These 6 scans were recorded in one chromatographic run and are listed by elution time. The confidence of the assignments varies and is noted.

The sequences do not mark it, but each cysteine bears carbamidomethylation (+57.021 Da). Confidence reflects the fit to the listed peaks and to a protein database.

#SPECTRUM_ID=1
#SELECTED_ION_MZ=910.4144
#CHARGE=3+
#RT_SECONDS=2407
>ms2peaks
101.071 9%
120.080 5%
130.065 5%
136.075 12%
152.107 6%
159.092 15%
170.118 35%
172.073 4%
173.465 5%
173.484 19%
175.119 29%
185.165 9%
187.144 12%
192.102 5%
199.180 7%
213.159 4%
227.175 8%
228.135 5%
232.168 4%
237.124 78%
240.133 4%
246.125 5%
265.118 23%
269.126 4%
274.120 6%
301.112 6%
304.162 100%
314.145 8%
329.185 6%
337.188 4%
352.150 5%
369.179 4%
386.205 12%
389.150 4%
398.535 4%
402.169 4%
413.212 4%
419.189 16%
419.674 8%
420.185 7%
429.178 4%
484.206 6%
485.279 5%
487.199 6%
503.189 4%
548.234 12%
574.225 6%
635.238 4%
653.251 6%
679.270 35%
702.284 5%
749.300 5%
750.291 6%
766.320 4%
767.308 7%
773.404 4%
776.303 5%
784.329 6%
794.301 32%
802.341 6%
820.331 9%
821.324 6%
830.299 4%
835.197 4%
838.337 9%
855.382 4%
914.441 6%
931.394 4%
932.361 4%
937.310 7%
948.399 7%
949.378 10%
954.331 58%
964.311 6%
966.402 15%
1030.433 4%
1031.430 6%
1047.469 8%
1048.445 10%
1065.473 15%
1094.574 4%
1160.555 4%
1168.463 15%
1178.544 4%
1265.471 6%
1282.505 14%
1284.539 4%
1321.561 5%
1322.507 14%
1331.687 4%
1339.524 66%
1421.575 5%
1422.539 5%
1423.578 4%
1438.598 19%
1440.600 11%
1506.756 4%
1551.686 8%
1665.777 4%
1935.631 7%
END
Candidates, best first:
  TYSWDNAQVLLVGNK[hydroxyisobutyryl]CDMEDER	0.90
Molecular formula: C115H177N31O42S2; Calculated monoisotopic mass: 2728.2109 Da; Error: +3.8 ppm; Share of listed intensity explained: 73%; Protein's organism: Mus musculus
Peak annotations: 304.162 (y2); 237.124 (a2); 1339.524 (y10); 954.331 (y7); 679.270 (y5); 794.301 (y6); 175.119 (y1); 265.118 (b2); 1438.598 (y11); 419.189 (y3); 966.402 (b8); 1065.473 (b9); 159.092 (W immonium); 1168.463 (y8); 1282.505 (y9); 1322.507 (y10-NH3); 548.234 (y4); 136.075 (Y immonium); 386.205 (internal GNK[hydroxyisobutyryl]); 949.378 (b8-NH3); 1048.445 (b9-NH3); 185.165 (internal VL-CO); 820.331 (b7-H2O); 101.071 (Q immonium); 838.337 (b7); 314.145 (internal NAQ); 1551.686 (y12); 1047.469 (b9-H2O); 227.175 (internal LL); 199.180 (internal LL-CO); 948.399 (b8-H2O); 937.310 (y7-NH3); 767.308 (b6); 1265.471 (y9-NH3); 329.185 (internal NK[hydroxyisobutyryl]); 653.251 (b5); 821.324 (b7-NH3); 274.120 (internal SW); 776.303 (y6-H2O); 1421.575 (y11-NH3); 246.125 (internal SW-CO); 228.135 (internal QV); 749.300 (b6-H2O); 352.150 (b3); 503.189 (internal SWDN); 1178.544 (b10); 213.159 (internal VL); 402.169 (y3-NH3); 172.073 (internal GN); 389.150 (internal SWD); 635.238 (b5-H2O); 1160.555 (b10-H2O)

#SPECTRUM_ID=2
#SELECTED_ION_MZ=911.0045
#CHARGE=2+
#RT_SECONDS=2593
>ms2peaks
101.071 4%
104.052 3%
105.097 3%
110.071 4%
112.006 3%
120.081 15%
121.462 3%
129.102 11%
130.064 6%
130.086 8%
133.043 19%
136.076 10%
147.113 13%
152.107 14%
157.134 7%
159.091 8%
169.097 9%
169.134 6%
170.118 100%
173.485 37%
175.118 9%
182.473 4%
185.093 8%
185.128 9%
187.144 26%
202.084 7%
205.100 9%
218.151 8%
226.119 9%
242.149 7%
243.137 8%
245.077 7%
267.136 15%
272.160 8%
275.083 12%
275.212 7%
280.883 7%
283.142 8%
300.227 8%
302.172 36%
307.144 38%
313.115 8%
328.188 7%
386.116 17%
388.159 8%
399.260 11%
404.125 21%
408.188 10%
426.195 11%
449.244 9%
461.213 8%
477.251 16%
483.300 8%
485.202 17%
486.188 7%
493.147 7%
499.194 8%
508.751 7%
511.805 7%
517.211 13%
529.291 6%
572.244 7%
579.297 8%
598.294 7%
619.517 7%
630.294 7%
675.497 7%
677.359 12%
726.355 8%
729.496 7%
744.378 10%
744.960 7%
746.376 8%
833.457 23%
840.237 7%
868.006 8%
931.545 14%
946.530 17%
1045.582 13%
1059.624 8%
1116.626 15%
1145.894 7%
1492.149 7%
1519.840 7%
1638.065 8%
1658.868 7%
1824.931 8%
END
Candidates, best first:
  SK[hydroxyisobutyryl]FGANAILGVSLAVCK	0.90
Molecular formula: C81H137N21O24S; Calculated monoisotopic mass: 1819.9866 Da; Error: +4.3 ppm; Share of listed intensity explained: 27%
Peak annotations: 307.144 (y2); 302.172 (b2); 833.457 (y8); 133.043 (C(cam) immonium); 946.530 (y9); 477.251 (y4); 120.081 (F immonium); 1045.582 (b10); 147.113 (y1); 677.359 (y6); 129.102 (y1-H2O); 744.378 (b7-H2O); 449.244 (b3); 1059.624 (y10); 272.160 (internal SLA); 130.086 (y1-NH3); 1519.840 (y15)

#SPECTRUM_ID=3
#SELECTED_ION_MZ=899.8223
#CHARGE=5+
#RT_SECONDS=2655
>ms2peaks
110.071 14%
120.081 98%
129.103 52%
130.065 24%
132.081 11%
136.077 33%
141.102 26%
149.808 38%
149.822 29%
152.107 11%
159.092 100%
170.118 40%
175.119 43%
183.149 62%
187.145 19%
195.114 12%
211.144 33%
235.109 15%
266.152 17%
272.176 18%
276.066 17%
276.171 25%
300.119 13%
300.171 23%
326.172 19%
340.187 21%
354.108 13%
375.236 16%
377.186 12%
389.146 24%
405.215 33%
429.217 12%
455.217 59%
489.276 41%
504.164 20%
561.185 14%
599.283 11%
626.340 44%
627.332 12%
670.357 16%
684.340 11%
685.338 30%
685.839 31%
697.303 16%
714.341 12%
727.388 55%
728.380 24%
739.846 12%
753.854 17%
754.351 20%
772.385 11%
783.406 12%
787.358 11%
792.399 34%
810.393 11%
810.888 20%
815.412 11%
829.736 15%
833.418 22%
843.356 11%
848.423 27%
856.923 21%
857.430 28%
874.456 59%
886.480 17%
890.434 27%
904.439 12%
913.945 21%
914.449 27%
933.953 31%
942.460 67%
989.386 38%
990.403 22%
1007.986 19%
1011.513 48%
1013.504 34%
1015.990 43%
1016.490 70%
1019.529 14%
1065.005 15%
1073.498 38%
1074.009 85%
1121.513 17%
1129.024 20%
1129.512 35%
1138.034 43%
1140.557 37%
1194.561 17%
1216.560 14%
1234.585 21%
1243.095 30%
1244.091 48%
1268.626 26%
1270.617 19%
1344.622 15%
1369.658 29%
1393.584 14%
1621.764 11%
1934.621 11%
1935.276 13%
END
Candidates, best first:
  FKEPPAYGPMCDILWSDP[Oxidation]LEDFGNEK[Lactyl]TQEHFTHNTVR with an M+1 precursor	0.20
  FKEPPAYGPM[Oxidation]CDILWSDPLEDFGNEK[Lactyl]TQEHFTHNTVR with an M+1 precursor	0.10
  FKEPPAYGPMCDILW[Oxidation]SDPLEDFGNEK[Lactyl]TQEHFTHNTVR with an M+1 precursor	0.10
  other	0.60
Peak annotations for the leading candidate: 159.092 (W immonium); 120.081 (F immonium); 874.456 (y7); 727.388 (y6); 1011.513 (y8); 1244.091 (y20^2); 626.340 (y5); 175.119 (y1); 489.276 (y4); 1140.557 (y9); 136.077 (Y immonium); 405.215 (b3); 685.839 (y11^2 13C); 685.338 (y11^2); 1369.658 (y11); 857.430 (y7-NH3); 890.434 (b8); 1268.626 (y10); 276.171 (b2); 389.146 (internal WSD); 833.418 (b7); 754.351 (y18^3); 810.888 (b14^2 13C); 504.164 (internal PMCD); 753.854 (b13^2); 266.152 (internal PPA); 375.236 (y3); 697.303 (b12^2); 670.357 (b6); 829.736 (y20^3); 1393.584 (b12); 110.071 (H immonium); 429.217 (y7-NH3^2); 810.393 (b14^2); 815.412 (b7-H2O)

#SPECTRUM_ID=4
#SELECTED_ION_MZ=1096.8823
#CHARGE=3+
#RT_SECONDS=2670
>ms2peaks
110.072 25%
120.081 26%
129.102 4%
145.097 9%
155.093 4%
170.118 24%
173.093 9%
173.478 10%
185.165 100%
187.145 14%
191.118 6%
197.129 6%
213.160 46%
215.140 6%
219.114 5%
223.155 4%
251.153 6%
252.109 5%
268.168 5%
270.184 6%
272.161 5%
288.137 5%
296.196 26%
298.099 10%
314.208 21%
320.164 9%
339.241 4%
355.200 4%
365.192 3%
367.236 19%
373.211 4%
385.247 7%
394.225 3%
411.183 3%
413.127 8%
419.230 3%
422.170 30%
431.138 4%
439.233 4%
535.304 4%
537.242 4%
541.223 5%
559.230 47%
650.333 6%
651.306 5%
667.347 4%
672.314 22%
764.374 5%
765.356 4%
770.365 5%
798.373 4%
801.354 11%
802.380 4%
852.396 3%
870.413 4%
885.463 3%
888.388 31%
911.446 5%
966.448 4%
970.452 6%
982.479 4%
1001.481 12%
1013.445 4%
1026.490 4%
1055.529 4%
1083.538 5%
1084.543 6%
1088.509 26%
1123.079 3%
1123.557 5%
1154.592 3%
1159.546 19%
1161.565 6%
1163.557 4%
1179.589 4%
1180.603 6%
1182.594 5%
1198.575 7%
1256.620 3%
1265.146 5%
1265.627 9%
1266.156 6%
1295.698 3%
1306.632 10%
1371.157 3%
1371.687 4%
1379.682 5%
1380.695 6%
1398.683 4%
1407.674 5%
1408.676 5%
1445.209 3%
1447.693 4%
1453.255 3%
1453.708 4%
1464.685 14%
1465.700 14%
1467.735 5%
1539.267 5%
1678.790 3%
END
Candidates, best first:
  VITAFNDGLNHLDSLK[hydroxyisobutyryl]GTFASLSELHCDK	0.90
Molecular formula: C144H226N38O48S; Calculated monoisotopic mass: 3287.6132 Da; Error: +3.6 ppm; Share of listed intensity explained: 71%
Peak annotations: 185.165 (a2); 559.230 (y4); 213.160 (b2); 888.388 (y7); 422.170 (y3); 120.081 (F immonium); 1088.509 (y9); 296.196 (b3-H2O); 110.072 (H immonium); 672.314 (y5); 314.208 (b3); 1159.546 (y10); 367.236 (b4-H2O); 1465.700 (y13 13C); 1464.685 (y13); 187.145 (internal IT-CO); 1001.481 (y8); 801.354 (y6); 298.099 (internal HC); 1306.632 (y11); 173.093 (internal TA); 145.097 (internal TA-CO); 320.164 (internal TAF); 413.127 (internal HCD); 385.247 (b4); 197.129 (internal IT-H2O); 191.118 (internal AF-CO); 251.153 (internal HL); 215.140 (internal IT); 1408.676 (y12 13C); 219.114 (internal AF); 272.161 (internal K[hydroxyisobutyryl]G); 252.109 (internal NH); 541.223 (y4-H2O); 1182.594 (b11); 1407.674 (y12); 373.211 (internal K[hydroxyisobutyryl]GT); 1179.589 (y20^2); 223.155 (internal HL-CO); 129.102 (y1-H2O); 355.200 (internal K[hydroxyisobutyryl]GT-H2O); 411.183 (internal LHC); 419.230 (internal FASL); 1678.790 (y14); 1154.592 (a11); 365.192 (internal LNH); 1295.698 (b12)

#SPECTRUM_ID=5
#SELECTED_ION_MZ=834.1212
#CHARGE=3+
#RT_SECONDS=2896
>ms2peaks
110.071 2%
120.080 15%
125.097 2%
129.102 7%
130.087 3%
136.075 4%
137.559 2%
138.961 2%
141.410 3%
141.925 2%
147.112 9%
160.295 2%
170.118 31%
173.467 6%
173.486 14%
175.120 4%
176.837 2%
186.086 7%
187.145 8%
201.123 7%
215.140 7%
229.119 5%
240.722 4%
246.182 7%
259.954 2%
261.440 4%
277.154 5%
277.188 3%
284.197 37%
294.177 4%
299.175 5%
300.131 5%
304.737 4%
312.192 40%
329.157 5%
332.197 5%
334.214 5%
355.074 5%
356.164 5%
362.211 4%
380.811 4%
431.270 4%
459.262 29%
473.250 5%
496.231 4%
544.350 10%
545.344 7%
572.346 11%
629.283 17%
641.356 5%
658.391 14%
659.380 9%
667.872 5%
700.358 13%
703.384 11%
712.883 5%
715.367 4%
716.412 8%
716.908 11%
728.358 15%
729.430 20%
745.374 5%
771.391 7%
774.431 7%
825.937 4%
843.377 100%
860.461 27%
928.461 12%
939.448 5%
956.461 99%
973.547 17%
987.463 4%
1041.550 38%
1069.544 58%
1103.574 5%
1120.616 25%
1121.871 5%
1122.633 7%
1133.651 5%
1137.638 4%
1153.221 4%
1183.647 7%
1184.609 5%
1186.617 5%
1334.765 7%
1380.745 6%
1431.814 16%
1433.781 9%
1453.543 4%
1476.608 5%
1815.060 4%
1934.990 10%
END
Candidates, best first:
  GRDWNVDLIPK[hydroxyisobutyryl]FLMANGQLVK	0.90
Molecular formula: C114H182N30O31S; Calculated monoisotopic mass: 2499.3308 Da; Error: +4.4 ppm; Share of listed intensity explained: 73%
Peak annotations: 843.377 (b7); 956.461 (b8); 1069.544 (b9); 312.192 (internal PK[hydroxyisobutyryl]); 1041.550 (a9); 284.197 (internal PK[hydroxyisobutyryl]-CO); 459.262 (internal PK[hydroxyisobutyryl]F); 860.461 (y8); 1120.616 (y10); 729.430 (y7); 973.547 (y9); 629.283 (b5); 1431.814 (y12); 120.080 (F immonium); 728.358 (b6); 658.391 (y6); 700.358 (a6); 928.461 (a8); 572.346 (internal IPK[hydroxyisobutyryl]F); 716.908 (y12^2 13C); 703.384 (internal PK[hydroxyisobutyryl]FLM); 544.350 (y5); 147.112 (y1); 716.412 (y12^2); 201.123 (internal DL-CO); 246.182 (y2); 186.086 (internal AN); 129.102 (y1-H2O); 1334.765 (y11); 1380.745 (b11); 329.157 (b3); 334.214 (internal K[hydroxyisobutyryl]F-CO); 300.131 (internal NGQ); 229.119 (internal DL); 356.164 (b6-NH3^2); 939.448 (b8-NH3); 641.356 (y6-NH3); 1103.574 (y10-NH3); 299.175 (internal GQL); 667.872 (y11^2); 362.211 (internal K[hydroxyisobutyryl]F); 130.087 (y1-NH3)

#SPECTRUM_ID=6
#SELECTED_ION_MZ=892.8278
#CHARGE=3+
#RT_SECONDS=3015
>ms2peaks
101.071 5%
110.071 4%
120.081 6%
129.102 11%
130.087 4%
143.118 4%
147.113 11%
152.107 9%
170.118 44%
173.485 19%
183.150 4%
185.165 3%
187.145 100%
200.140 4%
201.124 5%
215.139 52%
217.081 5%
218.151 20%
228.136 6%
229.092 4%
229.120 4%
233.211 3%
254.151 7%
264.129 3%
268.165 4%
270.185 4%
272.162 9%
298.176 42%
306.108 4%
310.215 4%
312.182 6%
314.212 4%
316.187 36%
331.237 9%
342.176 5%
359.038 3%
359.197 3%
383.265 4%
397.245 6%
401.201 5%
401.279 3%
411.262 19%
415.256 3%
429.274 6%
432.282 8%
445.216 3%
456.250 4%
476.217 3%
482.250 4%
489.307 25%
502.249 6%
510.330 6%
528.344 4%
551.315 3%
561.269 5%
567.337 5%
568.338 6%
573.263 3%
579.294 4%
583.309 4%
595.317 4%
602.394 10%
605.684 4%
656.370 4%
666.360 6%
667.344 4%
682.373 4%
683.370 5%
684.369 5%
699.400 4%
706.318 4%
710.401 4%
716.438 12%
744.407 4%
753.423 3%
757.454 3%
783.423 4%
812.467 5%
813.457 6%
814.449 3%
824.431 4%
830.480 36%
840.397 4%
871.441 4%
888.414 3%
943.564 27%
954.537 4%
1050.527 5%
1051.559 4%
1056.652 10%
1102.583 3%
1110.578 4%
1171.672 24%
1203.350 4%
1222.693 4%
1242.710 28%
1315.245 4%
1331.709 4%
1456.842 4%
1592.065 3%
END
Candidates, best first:
  TLTIVDTGIGM[Oxidation]TK[hydroxyisobutyryl]ADLINNLGTIAK with an M+1 precursor	0.45
  TLTLVDTGIGM[Oxidation]TK[hydroxyisobutyryl]ADLINNLGTIAK with an M+1 precursor	0.45
Peak annotations for the leading candidate: 187.145 (a2); 215.139 (b2); 298.176 (b3-H2O); 316.187 (b3); 830.480 (y8); 1242.710 (y12); 943.564 (y9); 489.307 (y5); 1171.672 (y11); 218.151 (y2); 411.262 (b4-H2O); 716.438 (y7); 147.113 (y1); 129.102 (y1-H2O); 602.394 (y6); 1056.652 (y10); 331.237 (y3); 272.162 (internal TGI); 432.282 (y4); 254.151 (internal TGI-H2O); 228.136 (internal IN); 813.457 (y8-NH3); 429.274 (b4); 510.330 (b5-H2O); 201.124 (y2-NH3); 342.176 (internal INN); 812.467 (y8-H2O); 217.081 (internal DT); 200.140 (y2-H2O); 528.344 (b5); 229.092 (internal NN); 744.407 (b7); 314.212 (y3-NH3); 699.400 (y7-NH3); 1456.842 (y13); 783.423 (b8-H2O); 130.087 (y1-NH3); 456.250 (internal DLIN); 229.120 (internal DL); 401.279 (a4); 415.256 (y4-NH3)

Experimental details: Species of origin: Mus musculus. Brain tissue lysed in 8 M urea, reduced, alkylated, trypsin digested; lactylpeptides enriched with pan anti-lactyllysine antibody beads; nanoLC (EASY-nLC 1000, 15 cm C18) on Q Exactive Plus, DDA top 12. Protease: trypsin. For these measurements the instrument was Q Exactive Plus and fragmentation was done by HCD.